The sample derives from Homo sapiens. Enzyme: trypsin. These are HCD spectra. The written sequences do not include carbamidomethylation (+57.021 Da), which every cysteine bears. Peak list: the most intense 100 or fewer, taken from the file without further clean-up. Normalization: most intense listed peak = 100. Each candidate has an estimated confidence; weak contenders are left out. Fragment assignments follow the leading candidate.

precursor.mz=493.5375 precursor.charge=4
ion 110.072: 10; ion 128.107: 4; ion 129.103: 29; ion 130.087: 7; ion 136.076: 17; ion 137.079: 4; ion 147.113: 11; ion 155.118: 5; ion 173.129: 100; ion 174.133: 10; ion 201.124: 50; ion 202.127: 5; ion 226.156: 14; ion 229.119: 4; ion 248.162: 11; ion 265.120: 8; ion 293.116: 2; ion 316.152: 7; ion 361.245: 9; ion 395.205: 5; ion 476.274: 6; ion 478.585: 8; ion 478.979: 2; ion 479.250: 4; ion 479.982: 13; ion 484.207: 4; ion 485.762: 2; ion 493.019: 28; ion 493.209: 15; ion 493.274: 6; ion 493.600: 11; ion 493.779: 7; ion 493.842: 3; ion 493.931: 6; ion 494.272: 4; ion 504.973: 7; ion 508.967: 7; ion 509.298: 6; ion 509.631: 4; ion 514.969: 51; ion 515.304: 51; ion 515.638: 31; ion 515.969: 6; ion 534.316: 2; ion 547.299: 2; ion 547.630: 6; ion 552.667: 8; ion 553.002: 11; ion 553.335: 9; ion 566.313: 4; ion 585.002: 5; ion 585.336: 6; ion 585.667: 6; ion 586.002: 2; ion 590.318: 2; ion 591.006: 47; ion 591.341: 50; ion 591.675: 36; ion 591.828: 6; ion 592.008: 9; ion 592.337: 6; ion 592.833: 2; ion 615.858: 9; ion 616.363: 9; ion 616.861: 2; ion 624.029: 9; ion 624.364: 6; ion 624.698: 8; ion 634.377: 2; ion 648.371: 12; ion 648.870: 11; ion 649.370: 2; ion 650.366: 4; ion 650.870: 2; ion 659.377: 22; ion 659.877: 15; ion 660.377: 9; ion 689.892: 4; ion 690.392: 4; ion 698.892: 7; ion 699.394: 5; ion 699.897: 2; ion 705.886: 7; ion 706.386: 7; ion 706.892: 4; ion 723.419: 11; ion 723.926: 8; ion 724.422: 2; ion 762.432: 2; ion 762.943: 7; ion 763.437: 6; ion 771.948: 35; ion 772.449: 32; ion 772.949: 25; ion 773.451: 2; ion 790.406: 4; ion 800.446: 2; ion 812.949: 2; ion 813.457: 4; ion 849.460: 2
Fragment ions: y1 (147.113) | y2 (248.162) | y3 (361.245) | y4 (476.274) | y7 (849.460) | y10++ (615.858) | y11++ (659.377) | y12++ (723.419) | y13++ (771.948) | y13+++ (514.969) | y14+++ (552.667) | y15+++ (591.006) | y16+++ (624.029) | b2 (201.124) | b3 (316.152) | b12++ (698.892) | y1-H2O (129.103) | y1-NH3 (130.087) | y11-H2O++ (650.366) | y13-H2O++ (762.943) | b12-H2O++ (689.892) | a2 (173.129) | int. PK (226.156) | int. DL (229.119) | immonium H (110.072) | a2 isotope (174.133) | b2 isotope (202.127) | y13+++ isotope (515.304) | y13+++ 2nd isotope (515.638) | y13+++ 3rd isotope (515.969) | y14+++ isotope (553.002) | y14+++ 2nd isotope (553.335) | y15+++ isotope (591.341) | y15+++ 2nd isotope (591.675) | y15+++ 3rd isotope (592.008) | y10++ isotope (616.363) | y10++ 2nd isotope (616.861) | y16+++ isotope (624.364) | y16+++ 2nd isotope (624.698) | y11-H2O++ isotope (650.870) | y11++ isotope (659.877) | y11++ 2nd isotope (660.377) | b12-H2O++ isotope (690.392) | b12++ isotope (699.394) | b12++ 2nd isotope (699.897) | y12++ isotope (723.926) | y12++ 2nd isotope (724.422) | y13++ isotope (772.449) | y13++ 2nd isotope (772.949) | y13++ 3rd isotope (773.451)
Best hit: TVDLPKSPKRHHVDITK
How sure: 0.99
Modified residues: none
Molecular formula: C87H147N27O25
Monoisotopic mass: 1970.1061 Da
Matched intensity: 74%
Bond coverage: 13 of 16
From protein: Protein THEMIS (THEMIS, Q8N1K5)
Protein positions: 578-594
Observed mass: 1970.121 Da